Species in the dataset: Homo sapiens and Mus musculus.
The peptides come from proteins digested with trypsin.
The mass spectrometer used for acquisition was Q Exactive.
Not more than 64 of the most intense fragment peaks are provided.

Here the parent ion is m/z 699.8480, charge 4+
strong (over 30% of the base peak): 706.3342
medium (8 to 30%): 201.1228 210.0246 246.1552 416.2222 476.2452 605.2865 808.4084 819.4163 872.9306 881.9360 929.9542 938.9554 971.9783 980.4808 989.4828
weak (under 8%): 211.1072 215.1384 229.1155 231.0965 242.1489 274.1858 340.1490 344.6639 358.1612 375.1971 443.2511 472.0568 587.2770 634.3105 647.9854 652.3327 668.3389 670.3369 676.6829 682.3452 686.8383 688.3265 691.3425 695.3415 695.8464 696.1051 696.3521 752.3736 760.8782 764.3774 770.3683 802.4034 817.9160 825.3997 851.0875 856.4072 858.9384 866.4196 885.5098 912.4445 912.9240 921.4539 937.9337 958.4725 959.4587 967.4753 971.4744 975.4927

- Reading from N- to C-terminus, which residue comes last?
  Residue: arginine (R).

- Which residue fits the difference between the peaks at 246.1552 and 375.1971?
  A residue mass of 129.0426, that of glutamate (E), matches the observed gap of 129.0419.

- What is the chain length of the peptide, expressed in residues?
  Peptide length = 24 residues.

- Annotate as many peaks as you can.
  246.1552: y2; 375.1971: y3; 476.2452: y4; 605.2865: y5; 706.3342: y6; 819.4163: y7; 682.3452: y12++; 229.1155: b2; 358.1612: b3; 670.3369: b6; 760.8782: b13++; 881.9360: b15++; 938.9554: b16++; 989.4828: b17++; 851.0875: b22+++; 587.2770: y5-H2O; 688.3265: y6-H2O; 344.6639: y6-H2O++; 211.1072: b2-H2O; 340.1490: b3-H2O; 652.3327: b6-H2O; 808.4084: b14-H2O++; 872.9306: b15-H2O++; 929.9542: b16-H2O++; 980.4808: b17-H2O++; 201.1228: a2; 695.3415: precursor-H2O++++; 215.1384: int. TL; 231.0965: int. TE; 242.1489: int. LQ

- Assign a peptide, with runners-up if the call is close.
  EVELQAQHNLRDSLENTLTETEAR, 99%

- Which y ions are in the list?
  y2, y3, y4, y5, y6, y7 and y12.

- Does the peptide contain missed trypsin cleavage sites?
  Number missed: 1, directly after R11.